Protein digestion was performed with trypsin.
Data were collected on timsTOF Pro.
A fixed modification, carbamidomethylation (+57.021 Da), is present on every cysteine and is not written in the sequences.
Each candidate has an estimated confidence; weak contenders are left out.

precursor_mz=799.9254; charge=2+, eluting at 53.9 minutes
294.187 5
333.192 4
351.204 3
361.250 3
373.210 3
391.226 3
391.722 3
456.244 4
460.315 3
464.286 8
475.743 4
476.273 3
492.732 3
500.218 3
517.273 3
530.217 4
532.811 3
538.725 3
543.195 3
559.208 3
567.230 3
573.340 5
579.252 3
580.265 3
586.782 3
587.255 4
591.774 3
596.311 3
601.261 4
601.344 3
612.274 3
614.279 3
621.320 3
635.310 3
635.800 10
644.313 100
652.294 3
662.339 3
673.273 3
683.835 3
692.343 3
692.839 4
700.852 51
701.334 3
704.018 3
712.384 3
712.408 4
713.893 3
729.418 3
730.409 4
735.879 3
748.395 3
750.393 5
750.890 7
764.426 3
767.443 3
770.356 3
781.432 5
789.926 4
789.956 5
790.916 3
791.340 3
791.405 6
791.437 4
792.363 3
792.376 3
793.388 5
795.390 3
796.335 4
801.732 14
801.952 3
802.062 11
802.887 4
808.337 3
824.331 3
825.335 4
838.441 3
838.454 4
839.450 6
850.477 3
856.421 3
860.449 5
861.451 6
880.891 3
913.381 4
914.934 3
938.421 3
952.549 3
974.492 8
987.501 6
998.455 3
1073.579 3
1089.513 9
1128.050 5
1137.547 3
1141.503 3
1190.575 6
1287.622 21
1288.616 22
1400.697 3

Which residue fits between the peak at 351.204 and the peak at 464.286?
The step is 113.082; leucine or isoleucine (L/I) has residue mass 113.084 and matches it.

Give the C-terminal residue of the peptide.
Lysine, i.e. K.

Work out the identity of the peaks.
- y2, 294.19
- y3, 351.20
- y4, 464.29
- y5, 601.34
- y6, 729.42
- y7, 860.45
- y8, 974.49
- y9, 1089.51
- y13^2, 750.39
- y3-H2O, 333.19
- y6-NH3, 712.38
- y10-NH3^2, 580.27
- b12-NH3, 1288.62
- parent-H2O^2, 790.92
- parent-NH3^2, 791.41
- y13^2 iso1, 750.89

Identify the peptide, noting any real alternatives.
VLLPSDNMQHIGFK (99%)

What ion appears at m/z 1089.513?
m/z 1089.513 corresponds to y9, i.e. the last 9 residues (DNMQHIGFK), charge 1+.

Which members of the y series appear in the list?
y2, y3, y4, y5, y6, y7, y8, y9 and y13.